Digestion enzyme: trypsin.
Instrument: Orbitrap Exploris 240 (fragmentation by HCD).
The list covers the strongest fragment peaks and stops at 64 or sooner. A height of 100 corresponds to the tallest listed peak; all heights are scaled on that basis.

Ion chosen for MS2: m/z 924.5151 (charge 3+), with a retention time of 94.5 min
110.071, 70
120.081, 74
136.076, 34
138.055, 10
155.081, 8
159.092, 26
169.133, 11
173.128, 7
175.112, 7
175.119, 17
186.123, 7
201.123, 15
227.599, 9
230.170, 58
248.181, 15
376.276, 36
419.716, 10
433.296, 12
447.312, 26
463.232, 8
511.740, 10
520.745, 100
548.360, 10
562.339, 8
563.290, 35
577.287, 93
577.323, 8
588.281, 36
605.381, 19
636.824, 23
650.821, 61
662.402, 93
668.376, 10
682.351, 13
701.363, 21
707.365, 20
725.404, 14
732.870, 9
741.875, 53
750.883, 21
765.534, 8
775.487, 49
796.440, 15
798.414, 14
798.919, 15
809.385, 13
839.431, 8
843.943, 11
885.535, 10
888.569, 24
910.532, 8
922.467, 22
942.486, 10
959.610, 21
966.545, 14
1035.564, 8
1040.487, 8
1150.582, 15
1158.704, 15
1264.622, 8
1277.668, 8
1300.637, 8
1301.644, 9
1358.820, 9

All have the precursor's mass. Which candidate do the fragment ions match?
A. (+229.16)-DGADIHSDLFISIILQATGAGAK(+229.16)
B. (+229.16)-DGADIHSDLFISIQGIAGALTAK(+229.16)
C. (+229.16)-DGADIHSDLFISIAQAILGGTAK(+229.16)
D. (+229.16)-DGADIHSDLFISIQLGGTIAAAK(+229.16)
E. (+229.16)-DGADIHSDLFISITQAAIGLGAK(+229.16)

It is C, (+229.16)-DGADIHSDLFISIAQAILGGTAK(+229.16). Matched b and y ions: 15 for A, 16 for B, 22 for C, 15 for D and 15 for E.

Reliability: very high, 99%
Labelled peaks: 110.07 imm H, 120.08 imm F, 173.13 int(IS-CO), 201.12 int(IS), 230.17 whole tag, 376.28 y(1), 419.72 b(6) 2+, 447.31 y(2), 463.23 b(7) 2+, 511.74 b(8)-H2O 2+, 520.75 b(8) 2+, 548.36 y(3), 577.29 b(9) 2+, 588.28 b(4), 605.38 y(4), 650.82 b(10) 2+, 662.40 y(5), 701.36 b(5), 707.37 b(11) 2+, 741.88 b(12)-H2O 2+, 750.88 b(12) 2+, 775.49 y(6), 798.41 b(13)-H2O 2+, 798.92 b(13)-H2O 2+ iso1, 888.57 y(7), 942.49 b(16) 2+, 959.61 y(8), 1040.49 b(8), 1158.70 y(10), 1300.64 b(10), 1301.64 b(10) iso1, 1358.82 y(12)